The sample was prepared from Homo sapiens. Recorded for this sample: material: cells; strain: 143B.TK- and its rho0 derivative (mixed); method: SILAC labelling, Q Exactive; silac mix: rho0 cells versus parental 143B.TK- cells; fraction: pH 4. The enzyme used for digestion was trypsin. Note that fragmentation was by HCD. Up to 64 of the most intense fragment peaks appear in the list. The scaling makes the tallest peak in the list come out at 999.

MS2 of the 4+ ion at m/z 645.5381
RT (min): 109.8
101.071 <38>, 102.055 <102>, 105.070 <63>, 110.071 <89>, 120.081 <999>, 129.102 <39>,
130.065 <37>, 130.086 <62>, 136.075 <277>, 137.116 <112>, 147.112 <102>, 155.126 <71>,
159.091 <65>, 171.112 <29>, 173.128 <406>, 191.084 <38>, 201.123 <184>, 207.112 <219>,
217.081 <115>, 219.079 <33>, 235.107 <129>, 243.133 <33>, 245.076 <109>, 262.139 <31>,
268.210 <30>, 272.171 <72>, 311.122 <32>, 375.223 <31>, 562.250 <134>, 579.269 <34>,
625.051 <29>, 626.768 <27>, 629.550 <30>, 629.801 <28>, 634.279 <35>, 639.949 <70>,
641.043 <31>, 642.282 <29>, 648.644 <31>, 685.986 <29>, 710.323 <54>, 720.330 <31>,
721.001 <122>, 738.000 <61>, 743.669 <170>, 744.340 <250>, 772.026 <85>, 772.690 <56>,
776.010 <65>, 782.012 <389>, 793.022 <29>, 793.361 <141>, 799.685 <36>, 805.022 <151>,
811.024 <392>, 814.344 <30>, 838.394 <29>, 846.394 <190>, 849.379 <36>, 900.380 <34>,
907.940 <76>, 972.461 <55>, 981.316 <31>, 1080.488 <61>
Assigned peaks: 147.112 -> y1 +K, 262.139 -> y2 +D, 375.223 -> y3 +I, 849.379 -> y7, 562.250 -> y9++ +HH, 743.669 -> y18+++, 782.012 -> y19+++ +D, 811.024 -> y20+++ +S, 235.107 -> b2 +FS, 129.102 -> y1-H2O, 130.086 -> y1-NH3, 207.112 -> a2, 217.081 -> internal DT, 243.133 -> internal EI, 245.076 -> internal ED, 101.071 -> Imm-Q, 102.055 -> Imm-E, 110.071 -> Imm-H, 120.081 -> Imm-F
Peptide: FSDTTQDREIFDHHTEEDIDK at M+1
Match confidence: fairly high
Formula: C109H160N30O43; Theoretical neutral mass: 2577.1256 Da; Share of listed intensity explained: 49%; Stretches of unproven order: T4-D12, T15-D18